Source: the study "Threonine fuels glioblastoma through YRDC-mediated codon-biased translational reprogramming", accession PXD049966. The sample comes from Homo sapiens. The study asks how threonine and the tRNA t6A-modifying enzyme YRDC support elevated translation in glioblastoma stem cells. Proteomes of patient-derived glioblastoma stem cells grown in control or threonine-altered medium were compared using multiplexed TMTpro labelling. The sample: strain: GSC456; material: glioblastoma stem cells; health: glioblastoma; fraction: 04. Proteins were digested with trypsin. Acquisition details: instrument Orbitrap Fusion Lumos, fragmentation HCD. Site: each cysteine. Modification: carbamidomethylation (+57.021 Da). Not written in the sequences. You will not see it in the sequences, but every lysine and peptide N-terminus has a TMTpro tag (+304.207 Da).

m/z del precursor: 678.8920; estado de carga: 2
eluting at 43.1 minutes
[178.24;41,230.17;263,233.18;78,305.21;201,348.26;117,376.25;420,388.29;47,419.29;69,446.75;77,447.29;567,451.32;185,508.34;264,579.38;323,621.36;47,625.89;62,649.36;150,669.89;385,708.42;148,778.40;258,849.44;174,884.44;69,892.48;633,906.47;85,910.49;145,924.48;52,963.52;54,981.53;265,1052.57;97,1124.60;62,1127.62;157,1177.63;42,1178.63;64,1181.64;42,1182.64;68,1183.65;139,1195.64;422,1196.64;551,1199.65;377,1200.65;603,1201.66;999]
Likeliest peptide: AAW(+15.99)EAGK
Confidence: 90%
Modified residues: oxidation on W3 | Theoretical neutral mass: 1355.7694 Da | Precursor error: +0.0 ppm | Intensity explained: 52% | Backbone bonds with an ion: 6 of 6 | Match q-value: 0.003 | Observed mass: 1355.769 Da | Residues the ladder does not order: none
Labelled peaks:
y1 +K 451.32
y2 +G 508.34
y3 +A 579.38
y4 +E 708.42
y5 +W(+15.99) 910.49
y6 +A 981.53
b1 +A 376.25
b2 +A 447.29
b3 +W(+15.99) 649.36
b4 +E 778.40
b5 +A 849.44
b6 +G 906.47
y5-H2O 892.48
y5-H2O^2 446.75
y6-H2O 963.52
a1 348.26
a2 419.29
a3 621.36
parent-H2O^2 669.89
intact tag 305.21